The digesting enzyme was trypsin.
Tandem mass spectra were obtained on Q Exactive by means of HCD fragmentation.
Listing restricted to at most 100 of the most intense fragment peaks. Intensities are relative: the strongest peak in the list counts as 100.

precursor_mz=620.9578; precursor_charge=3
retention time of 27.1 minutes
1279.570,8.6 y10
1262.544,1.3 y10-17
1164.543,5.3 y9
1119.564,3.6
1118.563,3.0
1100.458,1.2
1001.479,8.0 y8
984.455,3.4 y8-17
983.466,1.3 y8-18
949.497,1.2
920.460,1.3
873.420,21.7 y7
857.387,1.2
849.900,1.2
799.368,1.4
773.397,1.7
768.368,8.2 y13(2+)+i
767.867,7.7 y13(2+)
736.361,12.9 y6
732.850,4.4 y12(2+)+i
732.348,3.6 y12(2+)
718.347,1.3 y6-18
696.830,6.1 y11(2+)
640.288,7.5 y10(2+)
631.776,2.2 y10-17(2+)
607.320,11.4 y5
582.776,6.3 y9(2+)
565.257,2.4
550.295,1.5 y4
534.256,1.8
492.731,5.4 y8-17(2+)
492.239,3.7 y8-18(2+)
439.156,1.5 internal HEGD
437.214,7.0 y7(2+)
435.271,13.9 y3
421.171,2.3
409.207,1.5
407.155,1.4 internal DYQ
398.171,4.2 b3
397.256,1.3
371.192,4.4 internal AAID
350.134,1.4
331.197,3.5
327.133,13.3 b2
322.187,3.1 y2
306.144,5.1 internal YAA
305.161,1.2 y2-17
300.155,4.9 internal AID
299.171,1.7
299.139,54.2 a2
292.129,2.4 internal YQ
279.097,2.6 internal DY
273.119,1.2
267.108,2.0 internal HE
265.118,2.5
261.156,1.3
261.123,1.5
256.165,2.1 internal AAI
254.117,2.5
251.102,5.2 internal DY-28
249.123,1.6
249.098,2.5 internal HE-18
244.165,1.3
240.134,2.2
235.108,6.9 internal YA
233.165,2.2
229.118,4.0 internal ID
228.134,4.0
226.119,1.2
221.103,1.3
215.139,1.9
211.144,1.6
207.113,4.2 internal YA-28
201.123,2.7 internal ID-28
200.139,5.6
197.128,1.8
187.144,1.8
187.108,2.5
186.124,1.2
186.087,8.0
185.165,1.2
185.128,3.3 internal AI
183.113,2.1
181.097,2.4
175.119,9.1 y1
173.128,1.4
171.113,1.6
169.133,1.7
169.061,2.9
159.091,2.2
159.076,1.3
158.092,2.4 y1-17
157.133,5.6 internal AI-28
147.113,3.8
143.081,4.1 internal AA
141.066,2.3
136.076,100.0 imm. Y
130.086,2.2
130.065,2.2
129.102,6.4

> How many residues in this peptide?
Residues: 15.

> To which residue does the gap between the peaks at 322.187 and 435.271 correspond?
Taking the difference yields 113.084, in agreement with leucine or isoleucine (L/I), residue mass 113.084.

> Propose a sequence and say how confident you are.
YYAAIDYQHEGDLFR
Estimated confidence: 0.99

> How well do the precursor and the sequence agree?
The calculated m/z comes out at 620.9566, for an error of +2.0 ppm.

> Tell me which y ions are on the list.
y1, y2, y3, y4, y5, y6, y7, y8, y9, y10, y11, y12 and y13.

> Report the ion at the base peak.
The ion at m/z 136.076 is imm. Y, corresponding to the immonium ion of tyrosine.